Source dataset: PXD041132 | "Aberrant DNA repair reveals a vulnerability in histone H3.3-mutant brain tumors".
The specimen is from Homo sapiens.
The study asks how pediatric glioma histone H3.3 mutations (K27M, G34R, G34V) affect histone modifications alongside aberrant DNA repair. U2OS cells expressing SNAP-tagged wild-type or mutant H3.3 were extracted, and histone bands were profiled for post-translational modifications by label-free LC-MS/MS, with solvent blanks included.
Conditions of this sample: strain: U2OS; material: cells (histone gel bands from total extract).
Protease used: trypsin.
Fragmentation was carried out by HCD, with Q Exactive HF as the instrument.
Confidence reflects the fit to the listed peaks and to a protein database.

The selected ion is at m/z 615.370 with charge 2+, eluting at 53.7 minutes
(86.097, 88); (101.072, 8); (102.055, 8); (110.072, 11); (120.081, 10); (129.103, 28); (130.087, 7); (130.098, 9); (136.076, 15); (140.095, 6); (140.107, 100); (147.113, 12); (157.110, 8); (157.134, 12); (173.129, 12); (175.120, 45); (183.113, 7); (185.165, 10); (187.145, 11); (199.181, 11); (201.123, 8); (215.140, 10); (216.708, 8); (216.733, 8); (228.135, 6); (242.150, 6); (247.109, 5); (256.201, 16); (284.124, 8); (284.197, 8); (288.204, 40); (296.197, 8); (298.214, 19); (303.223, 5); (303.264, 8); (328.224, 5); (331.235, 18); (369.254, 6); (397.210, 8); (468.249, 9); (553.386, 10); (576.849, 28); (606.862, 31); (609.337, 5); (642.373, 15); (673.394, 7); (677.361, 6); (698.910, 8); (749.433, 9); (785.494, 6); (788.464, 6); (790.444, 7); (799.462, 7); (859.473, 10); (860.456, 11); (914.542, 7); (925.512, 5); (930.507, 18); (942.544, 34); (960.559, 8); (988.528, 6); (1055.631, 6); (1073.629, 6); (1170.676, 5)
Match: RLAVLPYELR
How sure: very high, 98%
Other candidates: none
PTMs: none | Calculated monoisotopic mass: 1228.7292 Da | Cleavages seen: 6 of 9 | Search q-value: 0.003 | Protein's organism: Homo sapiens | Order taken from the database: A3-V4, P6-E8
Identified fragments: 175.12 -> y1, 288.20 -> y2, 677.36 -> y5, 790.44 -> y6, 960.56 -> y8, 1073.63 -> y9, 553.39 -> b5, 942.54 -> b8, 1055.63 -> b9, 157.11 -> y1-H2O, 925.51 -> b8-NH3, 606.86 -> p-NH3(2+), 284.20 -> int LAV, 86.10 -> L/I immonium, 102.06 -> E immonium, 136.08 -> Y immonium